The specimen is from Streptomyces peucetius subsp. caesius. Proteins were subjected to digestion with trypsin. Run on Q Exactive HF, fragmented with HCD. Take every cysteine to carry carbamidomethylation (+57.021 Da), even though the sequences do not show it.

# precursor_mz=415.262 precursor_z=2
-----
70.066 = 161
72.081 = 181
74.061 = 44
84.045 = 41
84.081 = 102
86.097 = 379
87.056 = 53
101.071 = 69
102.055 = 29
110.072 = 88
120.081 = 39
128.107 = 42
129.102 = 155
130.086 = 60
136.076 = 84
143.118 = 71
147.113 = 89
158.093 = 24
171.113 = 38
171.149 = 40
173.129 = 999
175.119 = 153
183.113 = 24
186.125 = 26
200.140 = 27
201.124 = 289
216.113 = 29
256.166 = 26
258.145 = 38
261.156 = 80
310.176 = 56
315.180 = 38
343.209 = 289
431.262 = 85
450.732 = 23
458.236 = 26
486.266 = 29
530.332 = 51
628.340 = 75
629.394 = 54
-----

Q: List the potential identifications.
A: TVVVGIGGK
Conf.: secure

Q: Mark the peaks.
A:
  173.129 a2
  86.097 Imm-L/I
  201.124 b2
  72.081 Imm-V
  129.102 y1-H2O
  84.081 Imm-K-NH3
  147.113 y1
  431.262 y5
  261.156 y3
  143.118 int GI-CO
  130.086 y1-NH3
  629.394 y7
  530.332 y6
  74.061 a1
  171.113 int GI
  186.125 y2-H2O
  256.166 int VVG
  183.113 b2-H2O

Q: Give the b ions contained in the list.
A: b2.

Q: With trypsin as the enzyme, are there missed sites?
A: None.